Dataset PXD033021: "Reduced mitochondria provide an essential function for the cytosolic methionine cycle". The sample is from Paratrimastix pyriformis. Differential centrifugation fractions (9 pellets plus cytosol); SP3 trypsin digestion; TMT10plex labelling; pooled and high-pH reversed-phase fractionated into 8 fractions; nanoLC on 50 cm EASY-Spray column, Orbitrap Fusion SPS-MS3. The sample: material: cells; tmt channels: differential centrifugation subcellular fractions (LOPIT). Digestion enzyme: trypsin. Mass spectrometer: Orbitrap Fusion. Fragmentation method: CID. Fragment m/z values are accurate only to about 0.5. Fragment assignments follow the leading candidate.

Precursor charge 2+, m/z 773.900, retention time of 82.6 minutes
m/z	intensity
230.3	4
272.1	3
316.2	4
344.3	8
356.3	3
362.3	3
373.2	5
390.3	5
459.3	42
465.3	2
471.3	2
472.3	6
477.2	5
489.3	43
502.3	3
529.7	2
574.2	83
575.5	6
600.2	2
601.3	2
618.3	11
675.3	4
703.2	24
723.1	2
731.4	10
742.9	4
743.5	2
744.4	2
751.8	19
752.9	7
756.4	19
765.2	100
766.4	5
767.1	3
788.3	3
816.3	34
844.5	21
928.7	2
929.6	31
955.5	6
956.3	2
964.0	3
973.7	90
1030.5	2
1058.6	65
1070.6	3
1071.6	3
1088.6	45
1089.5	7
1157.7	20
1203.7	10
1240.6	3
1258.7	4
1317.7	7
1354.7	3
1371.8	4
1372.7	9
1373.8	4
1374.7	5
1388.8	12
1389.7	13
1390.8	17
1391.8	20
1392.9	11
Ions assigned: y2-NH3 272.1 | a1 316.2 | b1 344.3 | y3-NH3 373.2 | y3 390.3 | b2 459.3 | y4-H2O 471.3 | y4-NH3 472.3 | y4 489.3 | b3 574.2 | y5-H2O 600.2 | y5-NH3 601.3 | y5 618.3 | a4 675.3 | b4 703.2 | y6 731.4 | precursor-H2O(2+) 765.2 | b5 816.3 | y7 844.5 | b6 929.6 | y8-H2O 955.5 | y8-H2O+i 956.3 | y8 973.7 | b7 1058.6 | y9-H2O 1070.6 | y9-NH3 1071.6 | y9 1088.6 | y9+i 1089.5 | b8 1157.7 | y10 1203.7 | b9-H2O 1240.6 | b9 1258.7 | b10-H2O 1354.7 | b10 1372.7 | b10+i 1373.8
Candidates, best first: {"(tmt)-NDDELIEVTNR": "99%"}
Monoisotopic mass: 1545.7838 Da
Share of listed intensity explained: 79%
Taxon: Paratrimastix pyriformis
Stretches of unproven order: none